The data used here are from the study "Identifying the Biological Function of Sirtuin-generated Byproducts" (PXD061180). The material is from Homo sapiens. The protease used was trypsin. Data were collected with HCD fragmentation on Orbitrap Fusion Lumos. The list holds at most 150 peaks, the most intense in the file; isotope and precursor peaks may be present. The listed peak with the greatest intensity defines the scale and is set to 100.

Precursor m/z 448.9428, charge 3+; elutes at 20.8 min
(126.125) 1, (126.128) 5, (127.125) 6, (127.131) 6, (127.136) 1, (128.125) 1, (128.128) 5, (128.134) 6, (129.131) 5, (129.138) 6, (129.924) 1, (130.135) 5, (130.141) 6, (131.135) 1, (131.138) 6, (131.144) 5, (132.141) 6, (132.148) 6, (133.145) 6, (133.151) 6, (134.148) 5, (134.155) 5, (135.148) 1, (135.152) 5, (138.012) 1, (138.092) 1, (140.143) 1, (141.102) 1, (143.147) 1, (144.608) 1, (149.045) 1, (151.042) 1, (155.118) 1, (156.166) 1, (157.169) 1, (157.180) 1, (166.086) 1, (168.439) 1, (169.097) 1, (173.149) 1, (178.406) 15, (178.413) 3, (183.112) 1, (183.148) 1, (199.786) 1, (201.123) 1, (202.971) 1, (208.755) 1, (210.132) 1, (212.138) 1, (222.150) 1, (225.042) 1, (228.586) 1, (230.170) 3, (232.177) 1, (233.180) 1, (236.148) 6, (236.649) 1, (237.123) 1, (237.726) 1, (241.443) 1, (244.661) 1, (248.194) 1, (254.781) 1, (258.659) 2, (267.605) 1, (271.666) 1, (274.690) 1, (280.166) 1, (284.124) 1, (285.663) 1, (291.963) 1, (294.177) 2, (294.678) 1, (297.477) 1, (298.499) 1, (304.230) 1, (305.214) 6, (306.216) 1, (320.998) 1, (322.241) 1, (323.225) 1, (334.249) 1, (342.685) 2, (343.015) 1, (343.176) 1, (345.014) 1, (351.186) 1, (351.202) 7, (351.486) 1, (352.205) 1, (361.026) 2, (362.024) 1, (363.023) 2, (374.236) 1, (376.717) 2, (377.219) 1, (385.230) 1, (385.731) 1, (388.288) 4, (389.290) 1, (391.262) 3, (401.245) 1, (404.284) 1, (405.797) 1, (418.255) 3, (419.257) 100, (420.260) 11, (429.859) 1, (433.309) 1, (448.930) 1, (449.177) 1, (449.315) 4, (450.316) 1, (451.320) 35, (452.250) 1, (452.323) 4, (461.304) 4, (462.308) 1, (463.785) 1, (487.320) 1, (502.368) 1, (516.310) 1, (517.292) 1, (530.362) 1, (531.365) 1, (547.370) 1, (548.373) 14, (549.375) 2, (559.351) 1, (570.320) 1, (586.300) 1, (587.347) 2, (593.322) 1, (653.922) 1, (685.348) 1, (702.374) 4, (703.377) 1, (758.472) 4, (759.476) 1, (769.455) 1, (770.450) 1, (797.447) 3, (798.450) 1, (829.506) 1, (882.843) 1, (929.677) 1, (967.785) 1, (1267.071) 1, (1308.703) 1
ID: (+304.21)-NPAD(-18.01)LPK(+304.21) [moderate, 80%]
Precursor neutral mass: 1343.807 Da
Labelled peaks: 451.320 y1 +K(+304.21), 548.373 y2 +P, 274.690 y2++, 758.472 y4 +D(-18.01)L, 829.506 y5 +A, 463.785 y6++ +P, 419.257 b1 +(+304.21)-N, 516.310 b2 +P, 587.347 b3 +A, 797.447 b5 +D(-18.01)L, 433.309 y1-H2O, 530.362 y2-H2O, 570.320 b3-NH3, 391.262 a1, 559.351 a3, 769.455 a5, 141.102 internal-PA-CO, 169.097 internal-PA, 305.214 cleaved tag, 126.125 reporter, 126.128 reporter, 127.125 reporter, 127.131 reporter, 127.136 reporter, 128.125 reporter, 128.128 reporter, 128.134 reporter, 129.131 reporter, 129.138 reporter, 130.135 reporter, 130.141 reporter, 131.135 reporter, 131.138 reporter, 131.144 reporter, 132.141 reporter, 132.148 reporter, 133.145 reporter, 133.151 reporter, 134.148 reporter, 134.155 reporter, 135.148 reporter, 135.152 reporter, 306.216 cleaved tag M+1, 420.260 b1 M+1, 452.323 y1 M+1, 531.365 y2-H2O M+1, 549.375 y2 M+1, 759.476 y4 M+1, 798.450 b5 M+1